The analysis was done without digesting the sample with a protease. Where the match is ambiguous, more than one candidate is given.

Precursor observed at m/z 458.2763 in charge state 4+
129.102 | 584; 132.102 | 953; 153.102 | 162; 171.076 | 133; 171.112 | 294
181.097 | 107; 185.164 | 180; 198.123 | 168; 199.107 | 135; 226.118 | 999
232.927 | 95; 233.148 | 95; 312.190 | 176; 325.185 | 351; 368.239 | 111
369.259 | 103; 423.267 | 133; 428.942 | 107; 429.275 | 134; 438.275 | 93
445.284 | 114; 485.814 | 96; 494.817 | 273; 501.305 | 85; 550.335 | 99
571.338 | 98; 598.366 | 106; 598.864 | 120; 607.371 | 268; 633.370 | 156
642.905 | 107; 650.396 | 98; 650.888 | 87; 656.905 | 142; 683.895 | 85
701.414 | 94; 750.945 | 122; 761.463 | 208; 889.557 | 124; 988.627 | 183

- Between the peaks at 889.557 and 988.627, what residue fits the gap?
  Between the peaks lies a gap of 99.070, matching valine (V), for which the residue mass is 99.068.

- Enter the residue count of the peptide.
  Its length is 16 residues.

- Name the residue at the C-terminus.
  Leucine or isoleucine, L/I.

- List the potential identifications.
  LVRYTKKVPQVSTPTL [almost certain]

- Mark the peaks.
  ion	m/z
y1	132.10
int TP-CO	171.11
int TP-H2O	181.10
a2	185.16
int PQ-CO	198.12
int TP	199.11
int PQ	226.12
y2	233.15
y3-H2O	312.19
int VPQ	325.19
b3	369.26
b11^3	438.28
b7^2	445.28
b8-H2O^2	485.81
b8^2	494.82
b10-H2O^2	598.37
b10-NH3^2	598.86
b10^2	607.37
b5	633.37
b11^2	656.91
b13^2	750.95
b6	761.46
b7	889.56
b8	988.63

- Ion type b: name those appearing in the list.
  b3, b5, b6, b7, b8, b10, b11 and b13.

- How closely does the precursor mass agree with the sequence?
  Referenced to the computed m/z of 458.2766, the error is -0.8 ppm.

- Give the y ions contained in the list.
  y1 and y2.